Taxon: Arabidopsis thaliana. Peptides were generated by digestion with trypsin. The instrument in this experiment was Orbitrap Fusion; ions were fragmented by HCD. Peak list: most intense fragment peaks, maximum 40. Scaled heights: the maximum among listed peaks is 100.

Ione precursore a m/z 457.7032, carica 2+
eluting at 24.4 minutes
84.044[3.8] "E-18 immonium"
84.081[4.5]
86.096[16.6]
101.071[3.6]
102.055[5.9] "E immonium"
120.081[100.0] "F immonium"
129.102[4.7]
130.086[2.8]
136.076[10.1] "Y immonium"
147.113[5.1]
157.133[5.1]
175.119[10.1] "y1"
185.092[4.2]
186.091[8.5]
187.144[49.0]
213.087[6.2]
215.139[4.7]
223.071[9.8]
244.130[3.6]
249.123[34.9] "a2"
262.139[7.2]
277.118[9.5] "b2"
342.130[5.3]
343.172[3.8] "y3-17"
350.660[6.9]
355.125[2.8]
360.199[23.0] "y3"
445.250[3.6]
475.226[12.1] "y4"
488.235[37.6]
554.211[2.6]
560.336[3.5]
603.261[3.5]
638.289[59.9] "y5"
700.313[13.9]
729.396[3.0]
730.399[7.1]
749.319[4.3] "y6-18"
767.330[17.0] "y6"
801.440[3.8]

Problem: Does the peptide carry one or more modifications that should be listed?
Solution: No.

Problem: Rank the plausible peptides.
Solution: FEYDNAR
Posterior probability: 0.98
Other contenders: none

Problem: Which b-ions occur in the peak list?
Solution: b2.